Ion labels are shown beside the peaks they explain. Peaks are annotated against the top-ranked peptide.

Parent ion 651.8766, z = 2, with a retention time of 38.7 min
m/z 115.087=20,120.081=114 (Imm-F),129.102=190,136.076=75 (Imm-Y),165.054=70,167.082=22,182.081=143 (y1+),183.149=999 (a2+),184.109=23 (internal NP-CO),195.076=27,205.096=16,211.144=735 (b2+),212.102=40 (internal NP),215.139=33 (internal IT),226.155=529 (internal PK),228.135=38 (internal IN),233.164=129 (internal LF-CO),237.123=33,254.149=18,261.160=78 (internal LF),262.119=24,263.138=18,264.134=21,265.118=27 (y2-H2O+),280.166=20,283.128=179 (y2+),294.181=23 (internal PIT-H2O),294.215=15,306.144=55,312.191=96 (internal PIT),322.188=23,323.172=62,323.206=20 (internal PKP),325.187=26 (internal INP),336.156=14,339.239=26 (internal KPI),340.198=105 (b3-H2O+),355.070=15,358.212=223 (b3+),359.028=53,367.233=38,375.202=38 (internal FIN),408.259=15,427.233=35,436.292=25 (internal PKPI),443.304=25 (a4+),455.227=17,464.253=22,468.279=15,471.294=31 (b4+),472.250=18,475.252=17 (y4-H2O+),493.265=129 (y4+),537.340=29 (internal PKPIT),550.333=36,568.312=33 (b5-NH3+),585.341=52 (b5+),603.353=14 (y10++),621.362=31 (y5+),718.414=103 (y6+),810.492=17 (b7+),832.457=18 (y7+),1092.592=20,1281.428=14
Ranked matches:
- PLFINPKPITY: 0.99
Mods: none
Formula: C65H99N13O15
Calculated monoisotopic mass: 1301.7384 Da
Share of listed intensity explained: 82%
Protein: Sphingolipid delta(4)-desaturase DES1 (DEGS1, O15121)
Location: 174-184
Precursor neutral mass: 1301.739 Da

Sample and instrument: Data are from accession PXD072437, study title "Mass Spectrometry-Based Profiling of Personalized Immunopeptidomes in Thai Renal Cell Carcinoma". Sample from Homo sapiens. Tissue pulverised and lysed; HLA class I complexes immunopurified with W6/32 antibody on Protein G; peptides eluted in 10% acetic acid; offline RP-HPLC into 11 pooled fractions; nano LC-MS/MS on Q Exactive, label-free. Sample conditions: material: kidney tumour tissue; clinical group: renal cell carcinoma; extract: HLA class I immunopeptides (W6/32 immunoprecipitation); fraction: 6. The peptides under study were measured in the absence of a protease digestion step. Measurements were performed with Q Exactive HF as the instrument.